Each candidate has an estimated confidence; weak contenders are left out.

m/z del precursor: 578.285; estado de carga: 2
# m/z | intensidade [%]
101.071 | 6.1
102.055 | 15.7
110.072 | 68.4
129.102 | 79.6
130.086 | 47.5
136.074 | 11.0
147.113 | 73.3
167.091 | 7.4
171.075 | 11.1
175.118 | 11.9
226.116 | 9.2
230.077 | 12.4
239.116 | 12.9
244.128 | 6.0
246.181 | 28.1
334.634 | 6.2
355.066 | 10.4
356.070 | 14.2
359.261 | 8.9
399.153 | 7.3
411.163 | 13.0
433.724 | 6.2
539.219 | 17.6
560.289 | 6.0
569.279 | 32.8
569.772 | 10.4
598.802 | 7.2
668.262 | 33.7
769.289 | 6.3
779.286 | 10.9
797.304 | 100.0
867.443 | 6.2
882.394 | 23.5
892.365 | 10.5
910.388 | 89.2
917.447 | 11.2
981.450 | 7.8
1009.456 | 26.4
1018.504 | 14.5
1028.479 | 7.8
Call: HTD(cam)QEELVK
Certainty: probable, 90%
PTMs: carbamidomethylation on D3
Theoretical neutral mass: 1154.5568 Da
Bond coverage: 8 of 8
From protein: Collagen alpha-3(VI) chain (Col6a3, E9PWQ3)
Protein's organism: Mus musculus
Observed mass: 1154.555 Da
Fragment ions:
m/z 147.113: y1
m/z 246.181: y2
m/z 359.261: y3
m/z 917.447: y7
m/z 1018.504: y8
m/z 239.116: b2
m/z 411.163: b3
m/z 539.219: b4
m/z 668.262: b5
m/z 334.634: b5++
m/z 797.304: b6
m/z 399.153: b6++
m/z 910.388: b7
m/z 1009.456: b8
m/z 129.102: y1-H2O
m/z 130.086: y1-NH3
m/z 779.286: b6-H2O
m/z 882.394: a7
m/z 569.279: parent-H2O++
m/z 569.772: parent-NH3++
m/z 101.071: imm(Q)
m/z 102.055: imm(E)
m/z 110.072: imm(H)

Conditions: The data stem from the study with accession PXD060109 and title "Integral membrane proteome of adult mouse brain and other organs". The sample analysed here came from Mus musculus. Recorded for this sample: genotype: wild type; material: bladder; extract: integral membrane fraction (carbonate-extracted); time: adult. The sample was digested using trypsin.